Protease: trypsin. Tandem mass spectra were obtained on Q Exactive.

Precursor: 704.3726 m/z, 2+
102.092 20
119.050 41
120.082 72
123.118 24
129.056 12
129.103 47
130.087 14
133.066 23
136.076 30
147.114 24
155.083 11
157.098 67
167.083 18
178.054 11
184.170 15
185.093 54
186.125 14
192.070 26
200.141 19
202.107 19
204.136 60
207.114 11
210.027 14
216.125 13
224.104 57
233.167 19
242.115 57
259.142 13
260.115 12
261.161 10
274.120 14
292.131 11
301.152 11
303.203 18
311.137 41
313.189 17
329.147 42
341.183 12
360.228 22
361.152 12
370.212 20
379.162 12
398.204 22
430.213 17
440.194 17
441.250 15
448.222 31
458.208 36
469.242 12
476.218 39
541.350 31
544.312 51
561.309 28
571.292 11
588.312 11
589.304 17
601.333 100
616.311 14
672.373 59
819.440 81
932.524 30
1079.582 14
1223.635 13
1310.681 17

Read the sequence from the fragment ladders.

The precursor has m/z 704.3726 and charge 2+, which gives a neutral mass of 1406.731 Da.

From a start of water plus a proton (19.018), the y ions read from the C-terminal end:
y1 147.114: +128.096 = K
y2 204.136: +57.022 = G
y3 303.203: +99.067 = V
y4 360.228: +57.025 = G
y6 544.312: +184.084 = a gap that could be P + S
y7 601.333: +57.021 = G
y8 672.373: +71.040 = A
y9 819.440: +147.067 = F
y10 932.524: +113.084 = L/I
y(n) 1310.681: +378.157 = an unassigned stretch
Going from the last y ion to the whole peptide (MH+): 97.06 = P

The b series is read from the N-terminus and starts from a proton (1.007):
b2 185.093: +184.086 = a gap that could be P + S
b3 242.115: +57.022 = G
b4 329.147: +87.032 = S
b5 476.218: +147.071 = F
b6 589.304: +113.086 = L/I

Joining the ladders at b 185.093 and y 1310.681: 87.03 = S

So far the sequence reads PSGSFLFAG(184.084 Da)GVGK, with masses in place of the unread parts. Leu and Ile weigh the same, so both are written L.

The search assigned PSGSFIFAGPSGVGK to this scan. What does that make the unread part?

The gap of 184.084 is PS, calculated 184.085.
The whole peptide comes to 1406.719 Da, against 1406.731 measured.

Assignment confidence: confident
Explained peaks:
| m/z | ion |
|---|---|
| 120.082 | F immonium |
| 129.103 | y1-H2O |
| 130.087 | y1-NH3 |
| 147.114 | y1 |
| 155.083 | int. GP |
| 157.098 | a2 |
| 167.083 | b2-H2O |
| 185.093 | b2 |
| 186.125 | y2-H2O |
| 204.136 | y2 |
| 224.104 | b3-H2O |
| 233.167 | int. FI-CO |
| 242.115 | b3 |
| 261.161 | int. FI |
| 274.120 | int. GSF-H2O |
| 292.131 | int. GSF |
| 301.152 | a4 |
| 303.203 | y3 |
| 311.137 | b4-H2O |
| 329.147 | b4 |
| 341.183 | int. PSGV |
| 360.228 | y4 |
| 379.162 | int. SGSF |
| 398.204 | int. PSGVG |
| 448.222 | a5 |
| 458.208 | b5-H2O |
| 476.218 | b5 |
| 544.312 | y6 |
| 561.309 | a6 |
| 571.292 | b6-H2O |
| 589.304 | b6 |
| 601.333 | y7 |
| 672.373 | y8 |
| 819.440 | y9 |
| 932.524 | y10 |
| 1310.681 | y14 |